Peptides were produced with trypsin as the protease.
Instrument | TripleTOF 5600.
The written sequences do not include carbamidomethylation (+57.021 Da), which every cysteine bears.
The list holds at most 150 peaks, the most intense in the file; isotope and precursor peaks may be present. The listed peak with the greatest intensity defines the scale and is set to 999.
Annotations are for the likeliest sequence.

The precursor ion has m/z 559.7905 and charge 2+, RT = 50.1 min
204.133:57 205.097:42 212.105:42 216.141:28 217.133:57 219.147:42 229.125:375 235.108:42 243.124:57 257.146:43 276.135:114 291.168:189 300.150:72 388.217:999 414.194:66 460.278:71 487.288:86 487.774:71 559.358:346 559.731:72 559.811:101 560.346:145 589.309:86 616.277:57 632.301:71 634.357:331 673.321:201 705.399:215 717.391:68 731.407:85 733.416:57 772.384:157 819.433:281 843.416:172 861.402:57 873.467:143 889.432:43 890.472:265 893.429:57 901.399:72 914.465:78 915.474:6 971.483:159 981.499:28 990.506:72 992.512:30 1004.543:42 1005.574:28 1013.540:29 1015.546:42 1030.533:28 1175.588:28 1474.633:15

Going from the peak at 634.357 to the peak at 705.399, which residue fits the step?
Measured gap 71.042 versus residue mass 71.037: a match to alanine (A).

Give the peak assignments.
204.133: y2, 291.168: y3, 300.150: b3, 388.217: y4, 414.194: b4, 487.288: y5, 632.301: b6, 634.357: y6, 705.399: y7, 819.433: y8, 890.472: y9

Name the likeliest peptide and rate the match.
DLANAFVPSGK (fairly confident, 90%)